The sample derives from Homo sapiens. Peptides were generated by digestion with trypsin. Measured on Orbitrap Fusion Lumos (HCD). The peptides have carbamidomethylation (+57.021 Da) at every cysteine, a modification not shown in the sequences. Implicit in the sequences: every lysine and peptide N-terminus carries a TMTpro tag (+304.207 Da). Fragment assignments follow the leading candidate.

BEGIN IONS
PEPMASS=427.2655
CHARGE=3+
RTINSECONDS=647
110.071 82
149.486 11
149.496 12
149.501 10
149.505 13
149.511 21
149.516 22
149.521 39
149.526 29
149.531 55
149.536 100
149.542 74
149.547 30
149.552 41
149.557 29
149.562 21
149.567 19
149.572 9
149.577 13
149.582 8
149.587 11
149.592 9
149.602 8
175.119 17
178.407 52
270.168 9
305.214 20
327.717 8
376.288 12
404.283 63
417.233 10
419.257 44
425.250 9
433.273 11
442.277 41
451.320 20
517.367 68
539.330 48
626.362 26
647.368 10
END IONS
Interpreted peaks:
y1	175.119
y4	442.277
y5	539.330
y5 2+	270.168
y6	626.362
b1	404.283
b2	517.367
b3 2+	327.717
y4-NH3	425.250
a1	376.288
imm H	110.071
cleaved tag	305.214
Interpretation: VLHSPPAVR (almost certain, 99%)
Formula: C52[13C]7H99N15[15N]2O14
Calculated mass: 1278.7733 Da
Matched intensity: 36%
Species: Homo sapiens
Precursor neutral mass: 1278.775 Da
Order taken from the database: P6-V8